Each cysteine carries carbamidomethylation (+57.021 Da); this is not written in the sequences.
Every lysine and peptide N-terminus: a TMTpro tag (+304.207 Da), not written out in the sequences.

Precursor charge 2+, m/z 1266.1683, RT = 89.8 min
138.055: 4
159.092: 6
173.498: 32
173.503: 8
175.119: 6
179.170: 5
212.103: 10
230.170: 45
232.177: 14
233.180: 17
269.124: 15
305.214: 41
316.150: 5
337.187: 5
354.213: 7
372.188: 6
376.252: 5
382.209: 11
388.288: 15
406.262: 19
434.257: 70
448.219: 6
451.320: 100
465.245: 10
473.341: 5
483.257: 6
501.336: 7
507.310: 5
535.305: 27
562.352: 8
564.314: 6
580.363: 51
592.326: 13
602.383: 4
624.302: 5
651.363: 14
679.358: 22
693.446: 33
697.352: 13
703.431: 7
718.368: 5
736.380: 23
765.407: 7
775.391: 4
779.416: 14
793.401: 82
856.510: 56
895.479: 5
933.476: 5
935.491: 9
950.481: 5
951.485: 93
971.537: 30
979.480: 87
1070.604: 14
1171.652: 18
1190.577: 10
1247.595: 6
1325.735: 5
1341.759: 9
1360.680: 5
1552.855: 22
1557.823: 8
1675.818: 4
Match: ETGSGGWPNGLTVDYLEK
Probability: 99%
Alternatives: nothing close
Modifications: only the fixed ones; Bond coverage: 16 of 17; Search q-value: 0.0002; Protein's organism: Rattus norvegicus; Measured neutral mass: 2530.322 Da
Annotation:
ion	m/z
imm W	159.092
internal PN	212.103
internal PNG	269.124
intact tag	305.214
internal TVD	316.150
internal PNGL	382.209
a1	406.262
b1	434.257
y1	451.320
internal PNGLT	483.257
a2	507.310
b2	535.305
y2-H2O	562.352
y2	580.363
b3	592.326
a4	651.363
b4	679.358
y3	693.446
b5-H2O	718.368
b5	736.380
a6	765.407
b6-H2O	775.391
b6	793.401
y4	856.510
a7	951.485
y5	971.537
b7	979.480
y6	1070.604
y7	1171.652
b9	1190.577
b10	1247.595
y9	1341.759
b11	1360.680
y11	1552.855
b14	1675.818

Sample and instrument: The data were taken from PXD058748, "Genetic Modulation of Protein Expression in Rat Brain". Species sampled: Rattus norvegicus. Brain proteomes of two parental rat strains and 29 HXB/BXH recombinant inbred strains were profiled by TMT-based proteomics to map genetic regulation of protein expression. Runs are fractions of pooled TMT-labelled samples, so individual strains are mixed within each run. Whole brain lysed in urea, Lys-C and trypsin digestion, 11-plex or 16-plex TMT labelling, offline basic reversed-phase fractionation, acidic LC-MS/MS on Orbitrap Fusion. Recorded for this sample: material: whole brain. Protein digestion was performed with trypsin. Recorded with HCD fragmentation (instrument: Orbitrap Fusion).